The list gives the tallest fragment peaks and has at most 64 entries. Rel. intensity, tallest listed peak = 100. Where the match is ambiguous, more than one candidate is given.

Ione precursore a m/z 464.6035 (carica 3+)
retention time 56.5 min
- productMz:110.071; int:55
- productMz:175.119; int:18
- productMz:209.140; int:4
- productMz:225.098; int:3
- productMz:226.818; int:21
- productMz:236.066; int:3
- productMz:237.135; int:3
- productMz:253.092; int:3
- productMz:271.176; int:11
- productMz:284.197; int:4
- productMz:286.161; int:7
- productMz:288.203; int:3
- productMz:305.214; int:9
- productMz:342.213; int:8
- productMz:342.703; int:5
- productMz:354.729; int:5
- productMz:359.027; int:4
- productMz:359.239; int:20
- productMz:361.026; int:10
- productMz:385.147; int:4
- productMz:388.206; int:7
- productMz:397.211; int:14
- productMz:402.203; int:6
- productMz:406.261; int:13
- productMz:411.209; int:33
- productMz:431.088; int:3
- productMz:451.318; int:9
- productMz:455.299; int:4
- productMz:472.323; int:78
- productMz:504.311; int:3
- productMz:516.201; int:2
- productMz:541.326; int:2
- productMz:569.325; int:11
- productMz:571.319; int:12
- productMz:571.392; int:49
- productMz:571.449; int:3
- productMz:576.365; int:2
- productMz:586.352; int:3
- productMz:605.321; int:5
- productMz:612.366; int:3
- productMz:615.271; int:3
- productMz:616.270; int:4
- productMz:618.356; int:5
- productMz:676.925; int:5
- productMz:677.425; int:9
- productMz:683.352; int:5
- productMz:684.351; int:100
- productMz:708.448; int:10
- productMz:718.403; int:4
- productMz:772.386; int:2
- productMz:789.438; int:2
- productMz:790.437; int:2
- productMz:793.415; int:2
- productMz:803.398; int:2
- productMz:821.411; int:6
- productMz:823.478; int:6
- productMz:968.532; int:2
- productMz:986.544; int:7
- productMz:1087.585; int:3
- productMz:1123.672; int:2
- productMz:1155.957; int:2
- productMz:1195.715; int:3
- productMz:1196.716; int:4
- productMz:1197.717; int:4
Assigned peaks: 110.07 is H immonium | 175.12 is y(1) | 209.14 is internal HV-28 | 225.10 is internal DH-28 | 237.14 is internal HV | 253.09 is internal DH | 271.18 is y(2)-17 | 284.20 is internal VLA | 288.20 is y(2) | 305.21 is cleaved tag | 342.21 is y(3)-17 | 354.73 is y(6)^2 | 359.24 is y(3) | 402.20 is b(4)-18^2 | 406.26 is b(1) | 411.21 is b(4)^2 | 455.30 is y(4)-17 | 472.32 is y(4) | 541.33 is a(2) | 569.33 is b(2) | 571.39 is y(5) | 684.35 is b(3) | 708.45 is y(6) | 793.42 is a(4) | 803.40 is b(4)-18 | 821.41 is b(4) | 823.48 is y(7) | 968.53 is y(8)-18 | 986.54 is y(8)
Candidate: [+304.2071]-TYDHVLALR (confident, 99%)
Share of listed intensity explained: 72%; Bonds covered: 8 of 8; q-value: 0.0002; Source protein: GMP synthase [glutamine-hydrolyzing] (guaA, Q6MLD2); Location: 446-454; Observed mass: 1390.789 Da; Residues whose order the peaks leave open: none

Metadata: The sample analysed here came from Bdellovibrio bacteriovorus HD100. The sample: strain: HD100 and K-12 MG1655; material: cell pellet; genotype: wild type; medium: Ca/HEPES buffer. The peptides result from digestion with trypsin. Mass spectrometer used: Orbitrap Fusion Lumos.